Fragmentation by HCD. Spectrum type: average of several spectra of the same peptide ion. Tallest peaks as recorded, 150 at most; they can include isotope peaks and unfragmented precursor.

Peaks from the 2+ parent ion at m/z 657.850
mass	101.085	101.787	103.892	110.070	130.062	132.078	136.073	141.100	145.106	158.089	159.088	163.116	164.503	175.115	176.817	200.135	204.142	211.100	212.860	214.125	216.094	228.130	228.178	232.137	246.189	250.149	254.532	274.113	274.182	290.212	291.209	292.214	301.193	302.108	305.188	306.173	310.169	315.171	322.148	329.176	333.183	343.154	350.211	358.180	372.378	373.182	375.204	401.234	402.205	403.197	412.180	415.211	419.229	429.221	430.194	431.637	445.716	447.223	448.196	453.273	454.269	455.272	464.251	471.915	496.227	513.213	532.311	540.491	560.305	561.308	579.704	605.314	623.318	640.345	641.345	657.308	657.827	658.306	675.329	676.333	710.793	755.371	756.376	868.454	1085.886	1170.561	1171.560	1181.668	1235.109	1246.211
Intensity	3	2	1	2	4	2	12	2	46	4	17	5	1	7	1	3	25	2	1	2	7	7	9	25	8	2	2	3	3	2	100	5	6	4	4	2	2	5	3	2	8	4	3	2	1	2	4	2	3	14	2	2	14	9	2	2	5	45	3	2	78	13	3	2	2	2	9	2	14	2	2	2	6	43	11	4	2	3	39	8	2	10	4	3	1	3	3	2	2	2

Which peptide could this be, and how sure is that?
(itraq4)-STNLDWYK(itraq4)
Probability: 0.99

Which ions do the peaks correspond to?
immonium Y at 136.073, cleaved tag at 145.106, immonium W at 159.088, int NL-CO at 200.135, a1 at 204.142, int TN at 216.094, int NL at 228.130, b1 at 232.137, int DW-CO at 274.113, y1-NH3 at 274.182, y1 at 291.209, y1 13C at 292.214, int DW at 302.108, a2 at 305.188, b2-H2O at 315.171, int TNL at 329.176, b2 at 333.183, int NLD at 343.154, a3 at 419.229, b3-NH3 at 430.194, b3 at 447.223, y2 at 454.269, y2 13C at 455.272, a4 at 532.311, b4 at 560.305, b4 13C at 561.308, y3-NH3 at 623.318, y3 at 640.345, y3 13C at 641.345, precursor++ at 657.827, b5 at 675.329, b5 13C at 676.333, y4 at 755.371, y4 13C at 756.376, y5 at 868.454

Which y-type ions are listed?
y1, y2, y3, y4 and y5.

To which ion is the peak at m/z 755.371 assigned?
The ion observed at m/z 755.371 is y4. It represents the last 4 residues (DWYK), charge 1+.

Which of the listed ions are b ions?
b1, b2, b3, b4 and b5.

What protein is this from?
Elongation factor 1-alpha 1 (A1, P0DH99), residues 205 to 212; number of other genes with the same peptide: 3.